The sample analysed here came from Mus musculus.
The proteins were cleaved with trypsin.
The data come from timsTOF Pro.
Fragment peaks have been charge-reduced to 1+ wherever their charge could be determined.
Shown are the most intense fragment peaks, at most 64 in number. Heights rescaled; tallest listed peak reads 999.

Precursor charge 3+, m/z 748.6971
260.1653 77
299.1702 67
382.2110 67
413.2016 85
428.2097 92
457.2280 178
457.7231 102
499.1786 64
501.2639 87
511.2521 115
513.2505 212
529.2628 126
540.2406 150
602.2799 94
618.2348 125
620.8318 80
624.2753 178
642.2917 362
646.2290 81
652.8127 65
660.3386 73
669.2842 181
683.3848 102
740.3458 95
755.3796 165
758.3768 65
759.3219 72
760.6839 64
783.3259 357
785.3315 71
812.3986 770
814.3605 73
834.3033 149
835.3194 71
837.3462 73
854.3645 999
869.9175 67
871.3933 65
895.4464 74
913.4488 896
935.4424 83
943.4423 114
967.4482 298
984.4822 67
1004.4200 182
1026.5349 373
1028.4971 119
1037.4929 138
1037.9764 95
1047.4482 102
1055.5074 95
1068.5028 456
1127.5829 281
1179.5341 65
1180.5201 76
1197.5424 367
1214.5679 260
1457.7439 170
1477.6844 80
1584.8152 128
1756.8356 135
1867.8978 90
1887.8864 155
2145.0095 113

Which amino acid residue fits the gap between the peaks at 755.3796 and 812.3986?
The spacing comes out at 57.0190. That corresponds to glycine (G), residue mass 57.0215.

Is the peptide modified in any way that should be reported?
Modifications to report: none.

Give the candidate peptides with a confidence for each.
VASTEGDQTDITLTGLESNHR
How sure: 99%

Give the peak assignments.
| m/z | ion |
|---|---|
| 913.45 | y8 |
| 812.40 | y7 |
| 1026.53 | y9 |
| 642.29 | y5 |
| 1127.58 | y10 |
| 513.25 | y4 |
| 1004.42 | b10 |
| 624.28 | y5-H2O |
| 457.23 | y8++ |
| 755.38 | y6 |
| 1037.49 | y19++ |
| 1756.84 | y16 |
| 1584.82 | y14 |
| 1028.50 | y19-H2O++ |
| 943.44 | y17++ |
| 2145.01 | y20 |
| 1867.90 | y17-H2O |
| 620.83 | y11++ |
| 895.45 | y8-H2O |
| 869.92 | y16-H2O++ |
| 871.39 | b9-H2O |